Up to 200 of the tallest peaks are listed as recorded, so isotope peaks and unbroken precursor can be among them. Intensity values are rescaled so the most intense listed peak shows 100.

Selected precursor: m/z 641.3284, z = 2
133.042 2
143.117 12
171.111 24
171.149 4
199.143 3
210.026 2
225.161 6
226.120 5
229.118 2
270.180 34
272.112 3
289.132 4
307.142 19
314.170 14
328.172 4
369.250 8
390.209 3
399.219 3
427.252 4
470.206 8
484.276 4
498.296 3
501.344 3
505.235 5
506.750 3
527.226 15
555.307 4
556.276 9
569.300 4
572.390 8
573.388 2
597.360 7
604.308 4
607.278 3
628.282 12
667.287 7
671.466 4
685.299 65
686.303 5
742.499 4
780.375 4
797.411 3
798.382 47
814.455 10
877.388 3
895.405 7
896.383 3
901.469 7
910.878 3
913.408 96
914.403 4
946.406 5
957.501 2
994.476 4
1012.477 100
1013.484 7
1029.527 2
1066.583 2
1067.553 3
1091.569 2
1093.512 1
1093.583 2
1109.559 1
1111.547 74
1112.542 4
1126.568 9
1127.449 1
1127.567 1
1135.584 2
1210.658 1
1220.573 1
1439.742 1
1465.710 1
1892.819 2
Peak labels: 307.14 -> y2 +C[Carbamidomethyl]K | 470.21 -> y3 +Y | 527.23 -> y4 +G | 628.28 -> y5 +T | 685.30 -> y6 +G | 798.38 -> y7 +L | 913.41 -> y8 +D | 1012.48 -> y9 +V | 1111.55 -> y10 +V | 556.28 -> y10 2+ | 171.11 -> b2 +AV | 270.18 -> b3 +V | 369.25 -> b4 +V | 484.28 -> b5 +D | 597.36 -> b6 +L | 289.13 -> y2-H2O | 667.29 -> y6-H2O | 780.38 -> y7-H2O | 895.41 -> y8-H2O | 896.38 -> y8-NH3 | 957.50 -> b10-H2O | 143.12 -> a2 | 171.15 -> internal VV-CO | 199.14 -> internal VV | 229.12 -> internal DL | 314.17 -> internal VVD | 427.25 -> internal VVDL | 133.04 -> immonium C(cam) | 686.30 -> y6 13C | 1013.48 -> y9 13C | 1112.54 -> y10 13C
Matches:
1. AVVVDLGTGYC[Carbamidomethyl]K | secure
Formula: C56H92N14O18S
Cleavages seen: 9 of 11
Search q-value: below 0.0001
Source protein: Actin-like protein 7A (ACTL7A, A0A8D1FNL3)
Residues: 75-86
Residues whose order the peaks leave open: A1-V2, C11-K12

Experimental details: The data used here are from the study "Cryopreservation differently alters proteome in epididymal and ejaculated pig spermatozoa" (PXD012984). Origin (species): Sus scrofa domesticus. The study compares the proteome of fresh and frozen-thawed boar spermatozoa taken from the cauda epididymis and from the ejaculate of the same boars, which differ in how well they survive freezing. Four sperm sources (fresh and frozen-thawed, epididymal and ejaculated) were quantified by SWATH with three technical replicates each. Sperm pellets extracted in urea/thiourea/CHAPS buffer, cleaned by 1D SDS-PAGE, in-gel trypsin digestion; nanoLC C18 180 min gradient on TripleTOF 5600, data-dependent acquisition for the spectral library and SWATH for quantification. Conditions of this sample: material: spermatozoa. Cleavage enzyme: trypsin. Mass spectrometer used: TripleTOF 5600.